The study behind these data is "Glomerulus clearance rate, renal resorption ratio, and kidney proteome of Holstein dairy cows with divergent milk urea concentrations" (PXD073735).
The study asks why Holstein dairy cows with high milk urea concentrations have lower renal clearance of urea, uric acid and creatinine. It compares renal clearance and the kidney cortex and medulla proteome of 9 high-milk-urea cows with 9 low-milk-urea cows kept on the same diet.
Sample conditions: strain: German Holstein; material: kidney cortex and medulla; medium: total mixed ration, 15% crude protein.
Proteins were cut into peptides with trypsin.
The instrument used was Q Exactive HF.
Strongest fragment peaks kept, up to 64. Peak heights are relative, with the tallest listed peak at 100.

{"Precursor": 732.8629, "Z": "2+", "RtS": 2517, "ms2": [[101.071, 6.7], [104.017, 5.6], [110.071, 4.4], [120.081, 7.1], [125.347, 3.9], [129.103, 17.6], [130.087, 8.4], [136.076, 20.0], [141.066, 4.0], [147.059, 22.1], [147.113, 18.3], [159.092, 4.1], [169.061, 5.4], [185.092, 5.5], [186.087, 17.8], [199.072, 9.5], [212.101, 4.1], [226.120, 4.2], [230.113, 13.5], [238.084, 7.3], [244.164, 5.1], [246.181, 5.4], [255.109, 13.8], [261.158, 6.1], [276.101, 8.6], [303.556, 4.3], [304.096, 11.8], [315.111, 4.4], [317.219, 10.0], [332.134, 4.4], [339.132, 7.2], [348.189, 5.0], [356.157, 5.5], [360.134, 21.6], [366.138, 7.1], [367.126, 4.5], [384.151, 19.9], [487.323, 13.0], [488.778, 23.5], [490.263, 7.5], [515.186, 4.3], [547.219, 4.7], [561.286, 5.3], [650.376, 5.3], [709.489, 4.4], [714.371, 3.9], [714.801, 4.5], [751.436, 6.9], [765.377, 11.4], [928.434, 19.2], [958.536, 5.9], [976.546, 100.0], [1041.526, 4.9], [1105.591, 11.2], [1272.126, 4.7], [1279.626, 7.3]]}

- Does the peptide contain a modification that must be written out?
  Yes. Present: propionamide on C3.

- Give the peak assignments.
  imm. Q 101.07, y1-H2O 129.10, y1-NH3 130.09, imm. Y 136.08, y1 147.11, b2-NH3 169.06, b2 186.09, int. QT-H2O 212.10, int. PQ 226.12, int. QT 230.11, int. C[Propionamide]E-CO 276.10, int. C[Propionamide]E 304.10, y3 317.22, b3 360.13, y5 487.32, y9²⁺ 488.78, y7 751.44, y9-H2O 958.54, y9 976.55, y10 1105.59, y11 1279.63

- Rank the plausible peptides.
  ANC[Propionamide]EPQTYGIGLK
Confidence: confident
Alternatives: nothing close

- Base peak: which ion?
  m/z 976.546: y9, the last 9 residues (PQTYGIGLK), charge 1+.

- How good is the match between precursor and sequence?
  Taking 732.8612 as the calculated m/z, the error equals +2.3 ppm.

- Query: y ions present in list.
  y1, y3, y5, y7, y9, y10 and y11.

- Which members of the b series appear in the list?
  b2 and b3.